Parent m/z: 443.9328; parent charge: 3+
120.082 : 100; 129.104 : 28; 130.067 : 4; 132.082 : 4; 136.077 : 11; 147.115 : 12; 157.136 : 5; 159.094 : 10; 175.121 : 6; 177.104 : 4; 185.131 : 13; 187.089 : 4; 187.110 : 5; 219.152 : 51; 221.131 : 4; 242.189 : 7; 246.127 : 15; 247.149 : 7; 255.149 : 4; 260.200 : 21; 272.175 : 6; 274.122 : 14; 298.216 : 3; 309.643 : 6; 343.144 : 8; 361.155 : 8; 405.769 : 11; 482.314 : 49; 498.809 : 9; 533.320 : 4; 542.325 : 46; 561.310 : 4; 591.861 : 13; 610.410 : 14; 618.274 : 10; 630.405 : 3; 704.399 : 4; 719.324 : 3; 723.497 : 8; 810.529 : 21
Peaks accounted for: 120.082 [F immonium], 219.152 [a2], 482.314 [y4], 542.325 [y9(2+)], 810.529 [y7], 246.127 [int. SW-CO], 274.122 [int. SW], 610.410 [y5], 591.861 [y10(2+)], 405.769 [y7(2+)], 159.094 [W immonium], 498.809 [y8(2+)], 343.144 [int. SWS-H2O], 361.155 [int. SWS], 723.497 [y6], 247.149 [b2], 242.189 [int. LK], 272.175 [y2], 175.121 [y1], 187.110 [int. VS], 255.149 [y2-NH3], 533.320 [y9-H2O(2+)]
Shortlist:
#1 FVSWSLKPLPR (very high)
Calculated monoisotopic mass: 1328.7605 Da
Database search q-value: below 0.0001

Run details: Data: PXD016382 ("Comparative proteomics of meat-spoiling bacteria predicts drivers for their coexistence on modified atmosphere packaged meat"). Experimental condition: material: bacterial cells; medium: meat simulation medium; time: exponential growth phase. The protein sample was treated with trypsin for digestion. Acquisition details: instrument Q Exactive HF-X, fragmentation HCD.